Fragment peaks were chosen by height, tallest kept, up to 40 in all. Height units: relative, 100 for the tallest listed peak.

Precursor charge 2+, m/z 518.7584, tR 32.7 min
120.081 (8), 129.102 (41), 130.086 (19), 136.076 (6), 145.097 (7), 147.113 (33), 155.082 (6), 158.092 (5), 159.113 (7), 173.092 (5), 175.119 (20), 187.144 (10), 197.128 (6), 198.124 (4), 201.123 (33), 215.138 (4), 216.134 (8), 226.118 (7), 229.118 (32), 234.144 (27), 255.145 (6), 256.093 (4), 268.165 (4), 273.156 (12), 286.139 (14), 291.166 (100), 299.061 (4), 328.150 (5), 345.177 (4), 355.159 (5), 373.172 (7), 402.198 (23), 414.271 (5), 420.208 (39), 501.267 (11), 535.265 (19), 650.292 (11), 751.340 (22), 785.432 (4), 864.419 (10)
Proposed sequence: ATLTDC[+57.0215]LSR (prob. 0.99)
PTMs: carbamidomethylation on C6
Calculated mass: 1035.5019 Da
Error: +0.3 ppm
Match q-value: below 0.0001
Measured neutral mass: 1035.502 Da
Peaks accounted for:
* 751.340 = y6
* 175.119 = y1
* 535.265 = y4
* 650.292 = y5
* 864.419 = y7
* 145.097 = a2
* 155.082 = b2-H2O
* 158.092 = y1-NH3
* 173.092 = b2
* 268.165 = b3-H2O

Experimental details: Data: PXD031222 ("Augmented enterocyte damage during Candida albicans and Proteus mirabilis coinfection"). The study covers Candida albicans and Proteus mirabilis HI4320. The protein sample was treated with trypsin for digestion. Recorded on Q Exactive HF.